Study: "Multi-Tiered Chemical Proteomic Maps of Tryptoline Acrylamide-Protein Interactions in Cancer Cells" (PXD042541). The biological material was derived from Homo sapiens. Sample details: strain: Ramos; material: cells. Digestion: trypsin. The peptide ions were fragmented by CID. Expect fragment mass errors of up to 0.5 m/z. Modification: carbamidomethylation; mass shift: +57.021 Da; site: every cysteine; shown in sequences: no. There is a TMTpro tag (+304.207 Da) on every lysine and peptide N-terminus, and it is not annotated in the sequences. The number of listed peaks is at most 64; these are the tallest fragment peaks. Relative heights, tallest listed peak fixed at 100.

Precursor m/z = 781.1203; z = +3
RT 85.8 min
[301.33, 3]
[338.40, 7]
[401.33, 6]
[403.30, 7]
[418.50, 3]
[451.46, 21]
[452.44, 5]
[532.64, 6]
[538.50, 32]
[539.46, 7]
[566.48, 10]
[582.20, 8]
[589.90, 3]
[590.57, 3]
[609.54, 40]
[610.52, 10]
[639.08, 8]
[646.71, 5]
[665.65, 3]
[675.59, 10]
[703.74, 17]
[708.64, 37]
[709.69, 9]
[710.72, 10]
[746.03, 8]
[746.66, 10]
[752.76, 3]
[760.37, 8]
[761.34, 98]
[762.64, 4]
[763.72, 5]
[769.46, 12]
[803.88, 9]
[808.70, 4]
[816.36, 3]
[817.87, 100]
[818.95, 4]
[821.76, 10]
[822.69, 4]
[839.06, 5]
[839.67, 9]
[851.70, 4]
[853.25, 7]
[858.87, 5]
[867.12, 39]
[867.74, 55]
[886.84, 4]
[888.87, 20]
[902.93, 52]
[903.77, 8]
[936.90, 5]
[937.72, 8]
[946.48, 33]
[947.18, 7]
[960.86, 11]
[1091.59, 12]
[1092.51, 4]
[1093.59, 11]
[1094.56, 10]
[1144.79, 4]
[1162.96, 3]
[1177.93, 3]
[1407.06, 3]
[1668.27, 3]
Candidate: RVDGLAFVNEDIVASK (almost certain, 99%)
Mods: only the fixed ones
Elemental formula: C92[13C]14H175N23[15N]4O31
Calculated monoisotopic mass: 2340.3298 Da
Matched intensity: 63%
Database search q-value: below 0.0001
Species: Homo sapiens
Order not fixed by the main ion series: R1-D3, G4-V8
Peak identities:
[301.33, 3] unassigned
[338.40, 7] b3++
[401.33, 6] unassigned
[403.30, 7] unassigned
[418.50, 3] unassigned
[451.46, 21] y1+
[452.44, 5] y1+ isotope
[532.64, 6] unassigned
[538.50, 32] y2+
[539.46, 7] y2+ isotope
[566.48, 10] unassigned
[582.20, 8] unassigned
[589.90, 3] unassigned
[590.57, 3] y8++
[609.54, 40] y3+
[610.52, 10] y3+ isotope
[639.08, 8] b9++
[646.71, 5] unassigned
[665.65, 3] unassigned
[675.59, 10] b3+
[703.74, 17] b10++
[708.64, 37] y4+
[709.69, 9] y4+ isotope
[710.72, 10] unassigned
[746.03, 8] unassigned
[746.66, 10] unassigned
[752.76, 3] unassigned
[760.37, 8] unassigned
[761.34, 98] b11++
[762.64, 4] unassigned
[763.72, 5] unassigned
[769.46, 12] unassigned
[803.88, 9] unassigned
[808.70, 4] b12-H2O++
[816.36, 3] unassigned
[817.87, 100] b12++
[818.95, 4] unassigned
[821.76, 10] y5+
[822.69, 4] y5+ isotope
[839.06, 5] unassigned
[839.67, 9] unassigned
[851.70, 4] unassigned
[853.25, 7] unassigned
[858.87, 5] unassigned
[867.12, 39] b13++
[867.74, 55] unassigned
[886.84, 4] unassigned
[888.87, 20] unassigned
[902.93, 52] b14++
[903.77, 8] unassigned
[936.90, 5] unassigned
[937.72, 8] unassigned
[946.48, 33] b15++
[947.18, 7] unassigned
[960.86, 11] unassigned
[1091.59, 12] unassigned
[1092.51, 4] unassigned
[1093.59, 11] unassigned
[1094.56, 10] unassigned
[1144.79, 4] b8-H2O+
[1162.96, 3] b8+
[1177.93, 3] unassigned
[1407.06, 3] unassigned
[1668.27, 3] unassigned